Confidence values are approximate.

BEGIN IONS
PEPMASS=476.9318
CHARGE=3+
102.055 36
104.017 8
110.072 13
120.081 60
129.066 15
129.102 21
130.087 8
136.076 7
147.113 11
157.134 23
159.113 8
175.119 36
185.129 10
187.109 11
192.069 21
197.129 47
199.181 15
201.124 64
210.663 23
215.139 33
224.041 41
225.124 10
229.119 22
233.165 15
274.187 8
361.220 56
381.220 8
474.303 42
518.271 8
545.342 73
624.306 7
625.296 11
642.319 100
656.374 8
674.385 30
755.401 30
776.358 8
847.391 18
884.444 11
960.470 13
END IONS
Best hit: QRLEDIEALSVR
How sure: 0.99
PTMs: none | Elemental formula: C60H105N19O21 | Bond coverage: 7 of 11 | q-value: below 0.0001 | From protein: Putative sigma L-dependent transcriptional regulator YqiR (yqiR, P54529) | Location: 542-553 | Precursor neutral mass: 1427.774 Da | Order not shown by the fragments: Q1-D5
Fragment assignments: 102.055 [E immonium], 157.134 [AL-CO internal], 159.113 [SV-CO internal], 175.119 [y1], 185.129 [AL internal], 187.109 [SV internal], 201.124 [LS internal], 229.119 [DI internal], 274.187 [y2], 361.220 [y3], 474.303 [y4], 545.342 [y5], 624.306 [b5-H2O], 625.296 [b5-NH3], 642.319 [b5], 656.374 [y6-H2O], 674.385 [y6], 755.401 [b6], 884.444 [b7]

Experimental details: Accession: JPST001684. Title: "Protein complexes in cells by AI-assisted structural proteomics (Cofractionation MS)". Origin (species): Bacillus subtilis subsp. subtilis str. 168. The sample: strain: 168. Enzyme: trypsin. Acquired on Q Exactive.